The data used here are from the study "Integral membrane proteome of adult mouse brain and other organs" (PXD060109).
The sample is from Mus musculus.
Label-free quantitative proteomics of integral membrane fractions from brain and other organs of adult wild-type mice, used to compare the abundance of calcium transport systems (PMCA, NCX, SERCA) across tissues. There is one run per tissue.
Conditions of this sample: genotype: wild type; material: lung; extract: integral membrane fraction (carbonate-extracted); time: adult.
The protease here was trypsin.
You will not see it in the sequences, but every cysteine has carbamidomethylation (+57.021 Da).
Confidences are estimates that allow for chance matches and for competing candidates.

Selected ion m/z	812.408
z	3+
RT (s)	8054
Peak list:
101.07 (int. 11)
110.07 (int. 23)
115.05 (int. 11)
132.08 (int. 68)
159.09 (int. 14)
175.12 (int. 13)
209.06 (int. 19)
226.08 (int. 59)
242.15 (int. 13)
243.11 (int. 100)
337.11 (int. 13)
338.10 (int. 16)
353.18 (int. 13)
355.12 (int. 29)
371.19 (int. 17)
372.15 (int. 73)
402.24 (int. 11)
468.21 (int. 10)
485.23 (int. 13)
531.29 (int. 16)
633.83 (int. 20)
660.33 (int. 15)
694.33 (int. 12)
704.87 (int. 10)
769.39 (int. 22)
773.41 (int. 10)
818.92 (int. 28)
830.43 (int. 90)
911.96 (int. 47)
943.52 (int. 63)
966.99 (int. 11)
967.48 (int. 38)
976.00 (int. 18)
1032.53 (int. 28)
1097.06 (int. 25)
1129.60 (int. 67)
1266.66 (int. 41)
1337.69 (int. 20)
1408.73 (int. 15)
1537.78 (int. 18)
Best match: NQELQWVEAAHWIGLEENLR
Posterior probability: 99%
Close rivals: none
Modified residues: none
Chemical formula: C109H163N31O33
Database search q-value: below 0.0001
Source protein: Band 3 anion transport protein (Slc4a1, P04919)
Protein's organism: Mus musculus
Peak annotations:
* 175.12 = y1 +R
* 402.24 = y3 +NL
* 531.29 = y4 +E
* 660.33 = y5 +E
* 773.41 = y6 +L
* 830.43 = y7 +G
* 943.52 = y8 +I
* 1129.60 = y9 +W
* 1266.66 = y10 +H
* 633.83 = y10++
* 1337.69 = y11 +A
* 1408.73 = y12 +A
* 704.87 = y12++
* 1537.78 = y13 +E
* 769.39 = y13++
* 818.92 = y14++ +V
* 911.96 = y15++ +W
* 976.00 = y16++ +Q
* 1032.53 = y17++ +L
* 1097.06 = y18++ +E
* 243.11 = b2 +NQ
* 372.15 = b3 +E
* 485.23 = b4 +L
* 966.99 = y16-H2O++
* 967.48 = y16-NH3++
* 226.08 = b2-NH3
* 355.12 = b3-NH3
* 468.21 = b4-NH3
* 242.15 = internal LQ
* 353.18 = internal QEL-H2O
* 371.19 = internal QEL
* 101.07 = imm. Q
* 110.07 = imm. H
* 159.09 = imm. W